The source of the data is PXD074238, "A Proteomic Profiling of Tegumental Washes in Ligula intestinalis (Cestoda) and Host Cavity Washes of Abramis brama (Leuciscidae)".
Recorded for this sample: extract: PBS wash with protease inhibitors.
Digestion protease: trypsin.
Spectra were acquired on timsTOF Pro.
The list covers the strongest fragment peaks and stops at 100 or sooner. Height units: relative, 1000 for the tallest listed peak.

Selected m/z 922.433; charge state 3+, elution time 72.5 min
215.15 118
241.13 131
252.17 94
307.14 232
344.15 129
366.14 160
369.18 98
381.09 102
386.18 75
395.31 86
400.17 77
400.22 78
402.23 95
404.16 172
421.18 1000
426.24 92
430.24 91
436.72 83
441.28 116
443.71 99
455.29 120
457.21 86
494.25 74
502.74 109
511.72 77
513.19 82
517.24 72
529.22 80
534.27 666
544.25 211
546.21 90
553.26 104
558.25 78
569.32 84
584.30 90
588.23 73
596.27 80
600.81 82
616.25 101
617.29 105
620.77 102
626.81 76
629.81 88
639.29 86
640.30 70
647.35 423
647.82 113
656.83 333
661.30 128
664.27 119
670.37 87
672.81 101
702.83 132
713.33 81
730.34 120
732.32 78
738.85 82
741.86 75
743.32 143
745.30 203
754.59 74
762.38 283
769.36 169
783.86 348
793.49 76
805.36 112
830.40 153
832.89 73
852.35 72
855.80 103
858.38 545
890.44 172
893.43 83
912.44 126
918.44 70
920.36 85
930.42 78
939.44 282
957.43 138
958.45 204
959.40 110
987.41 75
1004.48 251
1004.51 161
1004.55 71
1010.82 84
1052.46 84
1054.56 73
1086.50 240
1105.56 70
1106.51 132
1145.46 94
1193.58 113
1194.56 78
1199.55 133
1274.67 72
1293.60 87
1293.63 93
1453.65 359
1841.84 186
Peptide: GAGTDEDVLVEILC[Carbamidomethyl]TSTNQDILNC[Carbamidomethyl]K
ID confidence: almost certain, 99%
Cleavages seen: 14 of 24 | Observed mass: 2764.277 Da | Residues whose order the peaks leave open: G1-V8, V10-E11, T15-S16, C24-K25
Annotation:
307.14 → y2
344.15 → internal-TNQ
404.16 → y3-17
421.18 → y3
436.72 → y7-18^2
502.74 → y8^2
513.19 → b6-18
517.24 → y4-17
534.27 → y4
553.26 → y9^2
647.35 → y5
745.30 → b8
762.38 → y6
783.86 → y13^2
858.38 → b9
890.44 → y7
939.44 → b10-18
1004.48 → y8
1086.50 → b11
1293.60 → y11
1453.65 → y12